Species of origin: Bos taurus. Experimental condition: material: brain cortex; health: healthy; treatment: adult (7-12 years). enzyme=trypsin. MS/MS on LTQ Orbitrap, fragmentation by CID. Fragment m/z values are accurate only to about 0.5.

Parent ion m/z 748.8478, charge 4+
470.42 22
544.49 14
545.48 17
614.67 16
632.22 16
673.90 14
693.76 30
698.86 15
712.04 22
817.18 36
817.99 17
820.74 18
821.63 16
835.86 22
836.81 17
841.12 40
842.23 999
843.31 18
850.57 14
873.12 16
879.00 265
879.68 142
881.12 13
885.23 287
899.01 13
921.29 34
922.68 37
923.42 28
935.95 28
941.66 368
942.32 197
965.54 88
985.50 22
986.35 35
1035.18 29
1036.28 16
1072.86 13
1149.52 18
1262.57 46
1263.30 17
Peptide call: VAGLEPEDLVEAHGTFYTSHC[Carbamidomethyl]ISSGC[Carbamidomethyl]R
Match confidence: highly likely
Modified residues: carbamidomethylation on C21 and carbamidomethylation on C26; Molecular formula: C127H194N36O44S2; Precursor mass error: +4.3 ppm; Intensity explained: 39%; Bond coverage: 9 of 26; Protein: NAD-dependent protein deacetylase sirtuin-2 (SIRT2, F6QK60)
Labelled peaks: 941.66 is y25^3 | 885.23 is y15^2 | 879.00 is y23-H2O^3 | 965.54 is b18^2 | 922.68 is y24^3 | 817.18 is y14^2 | 921.29 is y16^2 | 1035.18 is y18^2 | 985.50 is y17^2 | 470.42 is b5